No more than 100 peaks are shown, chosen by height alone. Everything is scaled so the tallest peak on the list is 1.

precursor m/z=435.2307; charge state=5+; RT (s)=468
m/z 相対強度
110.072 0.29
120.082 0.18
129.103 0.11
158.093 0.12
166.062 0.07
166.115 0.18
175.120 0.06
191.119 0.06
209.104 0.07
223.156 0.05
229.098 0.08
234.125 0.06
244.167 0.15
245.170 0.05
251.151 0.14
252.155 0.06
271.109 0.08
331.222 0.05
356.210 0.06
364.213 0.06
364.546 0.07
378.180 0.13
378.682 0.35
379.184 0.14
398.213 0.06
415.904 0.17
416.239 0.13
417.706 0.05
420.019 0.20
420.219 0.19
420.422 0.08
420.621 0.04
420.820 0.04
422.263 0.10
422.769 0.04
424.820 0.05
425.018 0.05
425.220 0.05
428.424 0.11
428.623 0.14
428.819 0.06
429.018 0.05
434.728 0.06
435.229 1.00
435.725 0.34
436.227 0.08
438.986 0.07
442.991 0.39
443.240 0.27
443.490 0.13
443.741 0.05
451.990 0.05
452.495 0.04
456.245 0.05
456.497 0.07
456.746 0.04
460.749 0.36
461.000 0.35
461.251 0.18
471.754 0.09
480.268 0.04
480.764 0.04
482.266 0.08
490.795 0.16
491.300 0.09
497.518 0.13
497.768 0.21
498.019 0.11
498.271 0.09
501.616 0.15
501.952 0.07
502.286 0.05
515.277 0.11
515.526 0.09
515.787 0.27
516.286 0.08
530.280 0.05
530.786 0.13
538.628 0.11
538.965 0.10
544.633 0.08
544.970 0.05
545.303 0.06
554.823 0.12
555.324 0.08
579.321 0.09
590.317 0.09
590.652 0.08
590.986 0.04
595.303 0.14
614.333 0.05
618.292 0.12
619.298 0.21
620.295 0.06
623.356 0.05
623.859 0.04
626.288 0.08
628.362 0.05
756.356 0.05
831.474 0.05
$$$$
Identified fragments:
* 175.120 = y1+ +R
* 331.222 = y2+ +R
* 166.115 = y2++
* 422.263 = y7++
* 490.795 = y8++ +H
* 554.823 = y9++ +Q
* 623.356 = y10++ +H
* 415.904 = y10+++
* 501.616 = y13+++ +SGI
* 544.633 = y14+++ +E
* 590.317 = y15+++ +H
* 398.213 = y17^5 +FA
* 158.093 = a2+
* 435.229 = precursor^5
* 110.072 = Imm-H
* 120.082 = Imm-F
* 416.239 = y10+++ isotope
* 491.300 = y8++ isotope
* 501.952 = y13+++ isotope
* 502.286 = y13+++ 2nd isotope
* 544.970 = y14+++ isotope
* 545.303 = y14+++ 2nd isotope
* 555.324 = y9++ isotope
* 590.652 = y15+++ isotope
* 590.986 = y15+++ 2nd isotope
* 623.859 = y10++ isotope
Possible sequences:
1) NAFAHESGIHQHGVLKDRR (prob. 99%)
PTMs: none
Molecular formula: C93H146N34O27
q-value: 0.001
From protein: 2-isopropylmalate synthase (leuA, A0A4P6HM07)
Neutral mass: 2171.117 Da
Order not fixed by the main ion series: N1-A2, F3-A4, S7-I9, G13-D17

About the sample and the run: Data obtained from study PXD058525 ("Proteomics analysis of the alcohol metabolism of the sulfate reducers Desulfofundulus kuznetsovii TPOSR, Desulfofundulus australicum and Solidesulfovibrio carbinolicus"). The sample: material: cells; genotype: wild type; treatment: electron donor: ethanol; dose: 20 mM; medium: sulfate basal medium with cobalt and vitamin B12; time: mid-exponential phase. Enzymatic digestion was performed using trypsin. Instrument = Orbitrap Exploris 480; fragmentation = HCD.